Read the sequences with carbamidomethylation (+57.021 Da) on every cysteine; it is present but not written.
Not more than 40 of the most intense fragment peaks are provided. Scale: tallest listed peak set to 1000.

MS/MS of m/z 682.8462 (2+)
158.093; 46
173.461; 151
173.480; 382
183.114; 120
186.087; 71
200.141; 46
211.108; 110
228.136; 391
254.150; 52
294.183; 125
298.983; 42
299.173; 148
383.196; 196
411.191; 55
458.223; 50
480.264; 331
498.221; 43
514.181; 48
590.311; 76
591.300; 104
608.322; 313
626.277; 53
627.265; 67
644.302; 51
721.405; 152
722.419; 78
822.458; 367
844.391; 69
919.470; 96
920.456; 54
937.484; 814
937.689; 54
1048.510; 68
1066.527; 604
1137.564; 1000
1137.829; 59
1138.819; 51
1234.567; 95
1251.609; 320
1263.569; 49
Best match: INAEDTIQWFK
Confidence in the match: 99%
Elemental formula: C63H93N15O19
Share of listed intensity explained: 77%
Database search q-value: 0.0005
Order taken from the database: F10-K11
Marked peaks:
- 294.183: y2
- 480.264: y3
- 608.322: y4
- 721.405: y5
- 822.458: y6
- 937.484: y7
- 1066.527: y8
- 1137.564: y9
- 1251.609: y10
- 228.136: b2
- 299.173: b3
- 590.311: y4-H2O
- 591.300: y4-NH3
- 919.470: y7-H2O
- 920.456: y7-NH3
- 1048.510: y8-H2O
- 211.108: b2-NH3
- 411.191: b4-NH3
- 626.277: b6-H2O
- 627.265: b6-NH3
- 200.141: a2
- 158.093: int NA-CO
- 186.087: int NA

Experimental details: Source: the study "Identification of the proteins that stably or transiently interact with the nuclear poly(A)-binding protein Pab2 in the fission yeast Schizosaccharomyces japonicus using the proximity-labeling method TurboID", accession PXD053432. Organism(s): Schizosaccharomyces japonicus. Experimental condition: material: vegetative cells; genotype: parental strain (untagged); treatment: no bait (parental control); extract: streptavidin enrichment of biotinylated proteins. Digestion of the proteins employed trypsin. MS instrument: Orbitrap Fusion | fragmentation: HCD.